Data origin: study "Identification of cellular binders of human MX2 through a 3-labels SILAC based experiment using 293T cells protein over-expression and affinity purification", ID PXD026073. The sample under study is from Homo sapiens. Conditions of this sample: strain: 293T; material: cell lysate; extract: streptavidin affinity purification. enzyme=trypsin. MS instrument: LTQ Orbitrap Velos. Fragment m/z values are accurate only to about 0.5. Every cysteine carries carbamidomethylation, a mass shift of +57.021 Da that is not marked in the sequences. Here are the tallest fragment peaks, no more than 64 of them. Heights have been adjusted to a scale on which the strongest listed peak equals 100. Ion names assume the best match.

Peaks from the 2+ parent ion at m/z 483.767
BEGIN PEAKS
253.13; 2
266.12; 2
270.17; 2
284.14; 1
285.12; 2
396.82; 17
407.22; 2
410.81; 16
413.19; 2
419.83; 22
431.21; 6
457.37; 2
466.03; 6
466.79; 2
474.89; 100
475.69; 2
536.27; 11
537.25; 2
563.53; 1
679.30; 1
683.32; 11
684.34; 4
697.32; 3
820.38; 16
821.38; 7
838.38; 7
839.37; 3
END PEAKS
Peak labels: 253.13 (b2-NH3), 266.12 (y2-H2O), 270.17 (b2), 284.14 (y2), 407.22 (b3), 410.81 (b6 2+), 413.19 (y3-H2O), 431.21 (y3), 474.89 (parent-H2O 2+), 536.27 (b4), 537.25 (b4 isotope), 679.30 (y5-H2O), 683.32 (b5), 684.34 (b5 isotope), 697.32 (y5), 820.38 (b6), 821.38 (b6 isotope)
Call: LRHEFHK 95%
Theoretical neutral mass: 965.5195 Da; Organism: Homo sapiens; Neutral mass: 965.519 Da; Residues whose order the peaks leave open: L1-R2